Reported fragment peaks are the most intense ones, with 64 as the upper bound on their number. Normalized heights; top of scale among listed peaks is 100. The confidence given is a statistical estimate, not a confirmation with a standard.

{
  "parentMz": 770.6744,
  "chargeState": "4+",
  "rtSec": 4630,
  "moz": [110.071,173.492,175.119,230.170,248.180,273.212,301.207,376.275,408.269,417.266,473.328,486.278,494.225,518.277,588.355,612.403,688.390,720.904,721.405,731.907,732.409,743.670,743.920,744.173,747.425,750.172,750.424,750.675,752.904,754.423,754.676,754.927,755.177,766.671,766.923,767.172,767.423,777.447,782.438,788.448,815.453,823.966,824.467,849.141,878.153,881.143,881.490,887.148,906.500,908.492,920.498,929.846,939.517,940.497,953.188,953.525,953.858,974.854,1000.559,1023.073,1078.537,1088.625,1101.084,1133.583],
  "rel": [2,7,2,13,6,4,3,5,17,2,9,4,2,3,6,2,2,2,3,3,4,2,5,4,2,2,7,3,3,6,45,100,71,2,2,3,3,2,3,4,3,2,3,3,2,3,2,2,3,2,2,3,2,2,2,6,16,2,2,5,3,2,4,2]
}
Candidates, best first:
#1 (tmt)-AM(ox)STTAARPTSLAISSSLASDSVRPK(tmt) | secure, 99%
Molecular formula: C124[13C]8H229N35[15N]2O44S; Calculated mass: 3078.6749 Da; Precursor error: -2.1 ppm; Explained intensity: 69%; Bond coverage: 13 of 25; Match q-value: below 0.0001; Protein: Muscular LMNA interacting protein (MLIP, A0A4X1USG7); Position in protein: 167-192; Precursor neutral mass: 3078.668 Da
Fragment assignments: 230.170: tag ion, 273.212: a1, 301.207: b1, 376.275: y1, 408.269: y5++, 473.328: y2, 518.277: b8++, 612.403: y3-NH3, 688.390: y11++, 731.907: y12++, 732.409: y12++ isotope, 752.904: b13++, 754.676: precursor-CH4SO++++, 754.927: precursor-CH4SO++++ isotope, 755.177: precursor-CH4SO++++ 2nd isotope, 788.448: y13++, 815.453: y22+++, 823.966: y14++, 824.467: y14++ isotope, 849.141: y23+++, 878.153: y24+++, 1000.559: y7-NH3, 1023.073: y18++, 1088.625: y8

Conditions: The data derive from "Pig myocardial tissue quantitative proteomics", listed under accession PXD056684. The biological material was derived from Sus scrofa domesticus. Conditions of this sample: strain: Large White; material: myocardial tissue. The peptides come from proteins digested with trypsin. Mass spectrometer: Orbitrap Fusion. Fragmentation method: HCD.